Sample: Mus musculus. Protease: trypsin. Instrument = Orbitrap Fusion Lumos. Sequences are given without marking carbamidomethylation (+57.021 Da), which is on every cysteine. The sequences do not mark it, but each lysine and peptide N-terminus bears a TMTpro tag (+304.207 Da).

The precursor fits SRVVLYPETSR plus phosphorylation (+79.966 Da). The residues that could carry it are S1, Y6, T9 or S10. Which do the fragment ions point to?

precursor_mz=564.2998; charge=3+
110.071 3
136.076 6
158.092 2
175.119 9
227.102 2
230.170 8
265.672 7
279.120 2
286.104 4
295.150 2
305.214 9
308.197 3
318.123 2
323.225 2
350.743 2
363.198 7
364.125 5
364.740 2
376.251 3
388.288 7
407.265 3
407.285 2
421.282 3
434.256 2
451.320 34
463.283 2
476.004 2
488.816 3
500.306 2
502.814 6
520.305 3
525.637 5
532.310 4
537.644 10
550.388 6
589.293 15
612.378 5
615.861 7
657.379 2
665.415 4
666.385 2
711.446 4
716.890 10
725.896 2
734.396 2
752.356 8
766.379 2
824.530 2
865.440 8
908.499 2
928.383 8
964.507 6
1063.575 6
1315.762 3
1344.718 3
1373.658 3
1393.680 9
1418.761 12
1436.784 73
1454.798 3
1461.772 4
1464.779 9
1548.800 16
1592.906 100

A modification at S1 accounts for y6 at 752.356, y7 at 865.440 and y9 at 1063.575, whereas one at Y6 does not. Supporting ion data: y5 at 589.293, y6 at 752.356 and y7 at 865.440. Fit: S1, not T9. On the basis of y5 at 589.293, y6 at 752.356 and y7 at 865.440, the site that fits is S1, not S10. S(ph)RVVLYPETSR, modified at S1.

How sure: 99%
Peak labels: y1 at 175.119, y3 at 363.198, y5 at 589.293, y5++ at 295.150, y6 at 752.356, y7 at 865.440, y8 at 964.507, y9 at 1063.575, y1-NH3 at 158.092, b2-H3PO4++ at 265.672, b4-H3PO4++ at 364.740, b5-H3PO4++ at 421.282, b6-H3PO4++ at 502.814, b8-H3PO4++ at 615.861, b9-H3PO4++ at 666.385, imm Y at 136.076, intact tag at 305.214